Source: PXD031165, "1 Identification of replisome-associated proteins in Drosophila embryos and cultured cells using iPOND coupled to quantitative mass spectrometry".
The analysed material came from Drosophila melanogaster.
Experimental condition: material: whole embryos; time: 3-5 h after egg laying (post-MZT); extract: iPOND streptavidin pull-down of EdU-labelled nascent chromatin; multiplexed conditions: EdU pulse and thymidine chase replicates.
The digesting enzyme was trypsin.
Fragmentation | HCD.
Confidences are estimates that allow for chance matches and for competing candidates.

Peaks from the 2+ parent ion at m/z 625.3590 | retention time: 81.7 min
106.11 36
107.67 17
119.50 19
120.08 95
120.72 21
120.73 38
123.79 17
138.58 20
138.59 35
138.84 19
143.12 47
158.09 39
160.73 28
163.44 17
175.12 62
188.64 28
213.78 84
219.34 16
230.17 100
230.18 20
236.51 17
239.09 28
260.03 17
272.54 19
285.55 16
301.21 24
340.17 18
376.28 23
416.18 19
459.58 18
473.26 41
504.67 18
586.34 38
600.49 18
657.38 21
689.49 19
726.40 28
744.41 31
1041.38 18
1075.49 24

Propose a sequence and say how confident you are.
(+229.16)-AGDIASAFLR
Match confidence: almost certain

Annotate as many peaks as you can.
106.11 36 ?
107.67 17 ?
119.50 19 ?
120.08 95 immonium F
120.72 21 ?
120.73 38 ?
123.79 17 ?
138.58 20 ?
138.59 35 ?
138.84 19 ?
143.12 47 ?
158.09 39 y(1)-NH3
160.73 28 ?
163.44 17 ?
175.12 62 y(1)
188.64 28 ?
213.78 84 ?
219.34 16 ?
230.17 100 whole tag
230.18 20 ?
236.51 17 ?
239.09 28 ?
260.03 17 ?
272.54 19 ?
285.55 16 ?
301.21 24 b(1)
340.17 18 ?
376.28 23 ?
416.18 19 ?
459.58 18 ?
473.26 41 b(3)
504.67 18 ?
586.34 38 b(4)
600.49 18 ?
657.38 21 b(5)
689.49 19 ?
726.40 28 b(6)-H2O
744.41 31 b(6)
1041.38 18 ?
1075.49 24 ?

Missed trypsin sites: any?
Missed sites: 0.

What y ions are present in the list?
y1.

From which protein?
ER membrane protein complex subunit 1 (CG2943-RA, F0JAM8), residues 74 to 83.

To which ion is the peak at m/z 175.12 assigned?
For m/z 175.12, the assignment is y(1): the last residue (R), charge 1+.